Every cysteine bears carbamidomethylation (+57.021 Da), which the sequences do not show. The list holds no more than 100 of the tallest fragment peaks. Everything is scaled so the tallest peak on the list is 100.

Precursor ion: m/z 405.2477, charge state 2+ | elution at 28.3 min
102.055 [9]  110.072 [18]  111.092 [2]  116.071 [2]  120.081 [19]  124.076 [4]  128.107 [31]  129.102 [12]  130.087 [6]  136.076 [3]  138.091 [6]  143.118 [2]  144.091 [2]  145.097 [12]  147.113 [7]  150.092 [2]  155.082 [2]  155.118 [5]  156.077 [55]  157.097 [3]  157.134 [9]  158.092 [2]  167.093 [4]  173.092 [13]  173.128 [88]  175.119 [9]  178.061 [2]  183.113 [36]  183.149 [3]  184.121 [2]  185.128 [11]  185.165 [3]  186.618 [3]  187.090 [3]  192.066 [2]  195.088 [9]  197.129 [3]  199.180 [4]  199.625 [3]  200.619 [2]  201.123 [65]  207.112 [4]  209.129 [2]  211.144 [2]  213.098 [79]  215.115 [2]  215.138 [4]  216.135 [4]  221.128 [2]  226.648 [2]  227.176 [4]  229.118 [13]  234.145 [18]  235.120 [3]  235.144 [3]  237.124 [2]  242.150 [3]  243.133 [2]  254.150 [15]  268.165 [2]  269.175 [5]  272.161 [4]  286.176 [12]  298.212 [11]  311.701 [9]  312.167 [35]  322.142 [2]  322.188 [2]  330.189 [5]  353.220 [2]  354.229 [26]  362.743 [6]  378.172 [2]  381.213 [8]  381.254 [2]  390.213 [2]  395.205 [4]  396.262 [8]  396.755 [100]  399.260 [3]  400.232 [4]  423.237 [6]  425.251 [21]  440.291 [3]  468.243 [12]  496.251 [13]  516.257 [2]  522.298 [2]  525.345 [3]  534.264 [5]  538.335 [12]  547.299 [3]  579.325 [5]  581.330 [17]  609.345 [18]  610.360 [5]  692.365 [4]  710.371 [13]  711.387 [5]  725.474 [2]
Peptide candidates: {"VTALLVGH": "99%"}
Formula: C37H64N10O10; Calculated monoisotopic mass: 808.4807 Da; Bond coverage: 6 of 7; Precursor neutral mass: 808.481 Da; Order not fixed by the main ion series: V1-T2
Peak identities: 110.072: imm. H, 129.102: int VG-CO, 145.097: int TA-CO, 155.082: int TA-H2O, 156.077: y1, 157.097: int VG, 157.134: int AL-CO, 173.092: int TA, 173.128: a2, 183.113: b2-H2O, 185.128: int AL, 195.088: y2-H2O, 199.180: int LL-CO, 201.123: b2, 213.098: y2, 227.176: int LL, 254.150: b3-H2O, 268.165: int TAL-H2O, 272.161: b3, 286.176: int TAL, 298.212: int ALL, 312.167: y3, 399.260: int TALL, 425.251: y4, 538.335: y5

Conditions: The sample was digested using trypsin. MS2 spectra: HCD, acquired on Q Exactive HF.